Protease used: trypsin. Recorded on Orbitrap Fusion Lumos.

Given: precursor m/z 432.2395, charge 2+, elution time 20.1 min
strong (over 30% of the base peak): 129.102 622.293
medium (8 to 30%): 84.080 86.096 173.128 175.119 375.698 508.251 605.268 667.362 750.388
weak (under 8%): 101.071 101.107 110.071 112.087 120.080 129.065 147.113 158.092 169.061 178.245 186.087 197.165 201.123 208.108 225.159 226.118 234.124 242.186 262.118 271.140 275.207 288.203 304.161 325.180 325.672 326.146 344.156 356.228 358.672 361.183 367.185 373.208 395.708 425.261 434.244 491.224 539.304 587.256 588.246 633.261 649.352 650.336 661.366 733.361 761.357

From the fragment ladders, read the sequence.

The precursor has m/z 432.2395 and charge 2+, which gives a neutral mass of 862.464 Da.

Start at 19.018 (water plus a proton) and follow the y series from the C-terminus:
y1 175.119: +156.101 = R
y2 304.161: +129.042 = E
y3 361.183: +57.022 = G
y4 508.251: +147.068 = F
y5 622.293: +114.042 = N
y6 750.388: +128.095 = K
Interval from the last y ion to the full peptide (MH+): 113.08 = L/I

From the N-terminus, the b series, with one proton (1.007) as its origin:
b2 242.186: +241.179 = possibly K + L/I (order not shown)
b3 356.228: +114.042 = N

IKNFGER, calculated mass 862.466 Da, is the peptide that was matched. The ladders do not distinguish L from I.

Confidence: 99%
What each peak is: 622.29: y5, 86.10: L/I immonium, 375.70: y6++, 508.25: y4, 750.39: y6, 84.08: K-NH3 immonium, 175.12: y1, 605.27: y5-NH3, 361.18: y3, 367.19: y6-NH3++, 242.19: b2, 344.16: y3-NH3, 356.23: b3, 234.12: internal NF-CO, 158.09: y1-NH3, 491.22: y4-NH3, 733.36: y6-NH3, 262.12: internal NF, 225.16: b2-NH3, 112.09: R-NH3 immonium, 120.08: F immonium, 101.11: K immonium, 304.16: y2